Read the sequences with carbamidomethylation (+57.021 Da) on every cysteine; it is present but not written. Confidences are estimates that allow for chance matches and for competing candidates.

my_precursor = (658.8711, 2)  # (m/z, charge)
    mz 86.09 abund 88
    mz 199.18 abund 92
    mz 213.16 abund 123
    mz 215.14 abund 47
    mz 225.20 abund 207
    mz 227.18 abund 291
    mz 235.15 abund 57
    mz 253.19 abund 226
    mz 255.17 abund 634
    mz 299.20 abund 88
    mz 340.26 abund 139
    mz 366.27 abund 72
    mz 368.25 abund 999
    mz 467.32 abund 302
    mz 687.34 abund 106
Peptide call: [+42.0106]-VLIVYPWTQR
Confidence in the match: 90%
Alternative assignments: n/a
Intensity explained: 77%; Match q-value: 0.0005; Protein's organism: Anser cygnoides; Measured neutral mass: 1315.728 Da; Residues the ladder does not order: V1-L2, P6-R10
Peak identities: b3 at 368.25, b2 at 255.17, b4 at 467.32, a2 at 227.18, a3 at 340.26, int IV at 213.16, y5 at 687.34, L/I immonium at 86.09

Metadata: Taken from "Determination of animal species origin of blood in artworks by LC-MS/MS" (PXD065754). The study identifies species-specific tryptic peptides of blood proteins from seven animal species (cat, cow, dog, goose, hen, human, pig) to determine the animal origin of blood used in artworks. Reference blood samples, model blood coatings and samples from lacquer artworks were digested and analysed by LC-MS/MS. Reference samples were each measured three times. Conditions of this sample: extract: tryptic peptide digest. Proteins were digested with trypsin. Data acquired on timsTOF HT.